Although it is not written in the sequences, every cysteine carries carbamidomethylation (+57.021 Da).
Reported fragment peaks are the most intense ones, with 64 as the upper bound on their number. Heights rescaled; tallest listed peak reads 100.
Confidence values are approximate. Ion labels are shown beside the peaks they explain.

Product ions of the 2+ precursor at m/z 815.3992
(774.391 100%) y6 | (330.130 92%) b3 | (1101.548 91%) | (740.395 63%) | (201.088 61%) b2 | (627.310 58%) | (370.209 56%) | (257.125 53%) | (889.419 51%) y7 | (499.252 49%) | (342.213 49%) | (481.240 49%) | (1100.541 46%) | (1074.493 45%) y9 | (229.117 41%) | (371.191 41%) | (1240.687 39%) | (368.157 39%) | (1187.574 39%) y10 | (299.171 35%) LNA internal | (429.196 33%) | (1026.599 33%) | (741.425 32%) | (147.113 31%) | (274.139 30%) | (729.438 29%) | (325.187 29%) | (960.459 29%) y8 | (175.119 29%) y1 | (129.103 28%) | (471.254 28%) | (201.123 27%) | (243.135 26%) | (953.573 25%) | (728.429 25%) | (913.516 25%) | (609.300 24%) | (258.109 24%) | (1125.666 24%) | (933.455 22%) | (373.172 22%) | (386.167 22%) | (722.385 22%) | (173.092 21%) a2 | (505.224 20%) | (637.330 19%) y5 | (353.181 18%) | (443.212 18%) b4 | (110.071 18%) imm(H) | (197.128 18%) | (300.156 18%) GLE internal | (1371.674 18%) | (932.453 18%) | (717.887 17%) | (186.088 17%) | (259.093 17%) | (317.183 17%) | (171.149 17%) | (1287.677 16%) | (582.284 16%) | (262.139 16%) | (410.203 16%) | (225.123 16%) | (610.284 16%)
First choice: AEEILNADHYGLER
Confidence in the match: confident
Other possibilities: none close
Mods: none; Chemical formula: C70H108N20O25; Matched intensity: 28%; Bond coverage: 9 of 13; Protein: Lon protease (lon, Q9KQS8); Residues: 315-328; Measured neutral mass: 1628.784 Da
Probable co-eluting peptide: LRVSVADTALVDQDK (2+), giving y1 147.113, y2 262.139, y4 505.224, b7 741.425, b9 913.516, b10 1026.599, b11 1125.666, b12 1240.687

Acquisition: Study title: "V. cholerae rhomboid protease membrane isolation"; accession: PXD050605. The origin of the sample is Vibrio cholerae O1 biovar El Tor str. N16961. The proteins were cleaved with trypsin. Acquisition instrument: Orbitrap Fusion Lumos.